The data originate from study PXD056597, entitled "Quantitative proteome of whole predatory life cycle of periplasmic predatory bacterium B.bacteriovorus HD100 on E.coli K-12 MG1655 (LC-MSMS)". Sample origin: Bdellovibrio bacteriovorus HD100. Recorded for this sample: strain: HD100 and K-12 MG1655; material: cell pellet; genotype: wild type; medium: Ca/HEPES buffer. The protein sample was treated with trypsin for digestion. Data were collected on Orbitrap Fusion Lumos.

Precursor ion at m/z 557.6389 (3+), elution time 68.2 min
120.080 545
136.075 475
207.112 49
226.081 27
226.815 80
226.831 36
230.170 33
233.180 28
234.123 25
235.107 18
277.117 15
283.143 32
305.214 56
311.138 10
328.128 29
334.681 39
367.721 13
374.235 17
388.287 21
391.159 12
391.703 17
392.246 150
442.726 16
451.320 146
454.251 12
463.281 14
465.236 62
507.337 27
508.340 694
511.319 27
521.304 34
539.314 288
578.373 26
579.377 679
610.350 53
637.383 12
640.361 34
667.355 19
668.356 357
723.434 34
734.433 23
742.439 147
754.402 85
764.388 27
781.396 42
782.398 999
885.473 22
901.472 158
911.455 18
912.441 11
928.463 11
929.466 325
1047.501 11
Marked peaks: immonium F at 120.080 | immonium Y at 136.075 | int. YA-CO at 207.112 | int. YA at 235.107 | int. FE at 277.117 | int. FY-CO at 283.143 | tag ion at 305.214 | int. FY at 311.138 | int. FEN at 391.159 | b1 at 392.246 | y1 at 451.320 | y2 at 508.340 | a2 at 511.319 | b2-H2O at 521.304 | b2 at 539.314 | y3 at 579.377 | a3 at 640.361 | b3 at 668.356 | y4 at 742.439 | a4 at 754.402 | b4-H2O at 764.388 | b4 at 782.398 | a5 at 901.472 | b5-H2O at 911.455 | b5-NH3 at 912.441 | b5 at 929.466
Peptide call: (+304.21)-SFENFYAGK(+304.21) [99%]
Calculated monoisotopic mass: 1669.8961 Da
Mass error: -0.7 ppm
Explained intensity: 88%
Backbone bonds with an ion: 8 of 8
Species: Bdellovibrio bacteriovorus
Precursor neutral mass: 1669.895 Da
Residues whose order the peaks leave open: none
Probably mixed in: (+304.21)-GTFLVNPEGK(+304.21) (3+), giving b2 at 463.281 | b3 at 610.350 | y3 at 637.383 | b4 at 723.434 | y4 at 734.433